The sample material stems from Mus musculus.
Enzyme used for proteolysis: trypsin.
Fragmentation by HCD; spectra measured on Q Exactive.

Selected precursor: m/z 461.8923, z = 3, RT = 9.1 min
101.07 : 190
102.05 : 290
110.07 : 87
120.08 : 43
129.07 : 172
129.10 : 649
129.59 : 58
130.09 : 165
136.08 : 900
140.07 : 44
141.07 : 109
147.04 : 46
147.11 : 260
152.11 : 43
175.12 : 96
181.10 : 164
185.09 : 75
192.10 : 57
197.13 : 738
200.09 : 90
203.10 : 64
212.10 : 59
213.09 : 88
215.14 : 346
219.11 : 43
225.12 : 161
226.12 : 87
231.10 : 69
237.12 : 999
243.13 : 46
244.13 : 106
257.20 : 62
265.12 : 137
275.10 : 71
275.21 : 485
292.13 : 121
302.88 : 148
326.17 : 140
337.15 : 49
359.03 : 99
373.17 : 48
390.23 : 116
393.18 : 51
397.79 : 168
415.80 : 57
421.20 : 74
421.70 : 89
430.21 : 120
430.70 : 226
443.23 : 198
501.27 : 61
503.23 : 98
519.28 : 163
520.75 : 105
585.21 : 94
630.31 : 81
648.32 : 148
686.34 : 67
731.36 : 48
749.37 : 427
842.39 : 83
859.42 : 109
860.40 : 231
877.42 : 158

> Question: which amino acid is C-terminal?
Lysine (K).

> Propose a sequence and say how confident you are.
ELTYQTEEDKK - 0.99

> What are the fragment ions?
ion	m/z
y(1)	147.11
y(2)	275.21
y(3)	390.23
y(4)	519.28
y(5)	648.32
y(6)	749.37
y(7)	877.42
y(8)++	520.75
b(2)	243.13
y(1)-H2O	129.10
y(1)-NH3	130.09
y(2)-H2O	257.20
y(2)-NH3++	129.59
y(4)-H2O	501.27
y(5)-H2O	630.31
y(6)-H2O	731.36
y(7)-H2O	859.42
y(7)-NH3	860.40
y(7)-H2O++	430.21
y(7)-NH3++	430.70
b(2)-H2O	225.12
b(3)-H2O	326.17
a(1)	102.05
a(2)	215.14
internal TE-CO	203.10
internal TE-H2O	213.09
internal TE	231.10
internal TY-CO	237.12
internal DK	244.13
internal TY	265.12
internal YQ	292.13
internal EDK	373.17
internal TYQ	393.18
Q immonium	101.07
Y immonium	136.08

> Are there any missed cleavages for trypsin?
Count: 1. Location: after K10.

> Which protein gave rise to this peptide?
Myosin-6 (Myh6, Q02566), residues 1851 to 1861.

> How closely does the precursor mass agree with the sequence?
Theory gives m/z 461.8928; the error is then -1.1 ppm.

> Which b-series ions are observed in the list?
b2.